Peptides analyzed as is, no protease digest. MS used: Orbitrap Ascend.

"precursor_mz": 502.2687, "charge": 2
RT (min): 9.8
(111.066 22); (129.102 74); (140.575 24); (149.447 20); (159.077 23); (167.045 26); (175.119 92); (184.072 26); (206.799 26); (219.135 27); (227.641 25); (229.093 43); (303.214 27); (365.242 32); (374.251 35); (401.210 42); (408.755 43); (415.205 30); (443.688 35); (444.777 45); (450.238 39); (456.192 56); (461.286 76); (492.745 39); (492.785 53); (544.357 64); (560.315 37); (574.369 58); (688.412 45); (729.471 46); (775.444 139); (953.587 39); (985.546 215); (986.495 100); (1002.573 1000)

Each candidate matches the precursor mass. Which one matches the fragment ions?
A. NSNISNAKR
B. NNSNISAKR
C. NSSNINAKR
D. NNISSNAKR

NNSNISAKR, choice B. Number of matched b and y ions: 5 for A, 8 for B, 4 for C and 6 for D.

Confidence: 0.99
Annotation:
mz,ion
175.119,y1
229.093,b2
303.214,y2
374.251,y3
461.286,y4
574.369,y5
688.412,y6
775.444,y7